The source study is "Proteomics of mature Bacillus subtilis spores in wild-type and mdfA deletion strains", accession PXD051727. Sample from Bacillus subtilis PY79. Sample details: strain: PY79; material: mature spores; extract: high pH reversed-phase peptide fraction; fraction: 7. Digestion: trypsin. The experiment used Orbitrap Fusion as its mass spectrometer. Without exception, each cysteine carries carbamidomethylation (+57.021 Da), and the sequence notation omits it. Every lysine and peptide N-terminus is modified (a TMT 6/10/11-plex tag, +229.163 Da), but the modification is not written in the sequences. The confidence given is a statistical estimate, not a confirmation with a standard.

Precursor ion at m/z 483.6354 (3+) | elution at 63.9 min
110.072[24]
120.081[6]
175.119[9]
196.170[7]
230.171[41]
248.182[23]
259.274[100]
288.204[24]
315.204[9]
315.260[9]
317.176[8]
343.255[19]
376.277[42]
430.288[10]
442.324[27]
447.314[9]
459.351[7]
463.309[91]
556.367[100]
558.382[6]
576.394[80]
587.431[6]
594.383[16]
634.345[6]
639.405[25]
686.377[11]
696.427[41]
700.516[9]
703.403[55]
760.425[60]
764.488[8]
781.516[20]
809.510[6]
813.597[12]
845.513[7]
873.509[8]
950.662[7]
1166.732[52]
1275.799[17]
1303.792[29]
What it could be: {"LVNM[Oxidation]GLLSK": "99%"}
Mods: oxidation on M4
Elemental formula: C59[13C]8H119N13[15N]2O17S
Precursor error: +0.4 ppm
Explained intensity: 60%
Backbone bonds with an ion: 8 of 8
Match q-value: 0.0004
From protein: Asparagine synthetase [glutamine-hydrolyzing] 2 (asnH, P42113)
Position in protein: 599-607
Protein's organism: Bacillus subtilis
Residues whose order the peaks leave open: none
Fragment assignments:
| m/z | ion |
|---|---|
| 376.277 | y1+ |
| 463.309 | y2+ |
| 576.394 | y3+ |
| 343.255 | b1+ |
| 442.324 | b2+ |
| 556.367 | b3+ |
| 703.403 | b4+ |
| 760.425 | b5+ |
| 873.509 | b6+ |
| 558.382 | y3-H2O+ |
| 639.405 | b4-CH4SO+ |
| 686.377 | b4-NH3+ |
| 696.427 | b5-CH4SO+ |
| 809.510 | b6-CH4SO+ |
| 315.260 | a1+ |
| 845.513 | a6+ |
| 230.171 | intact tag |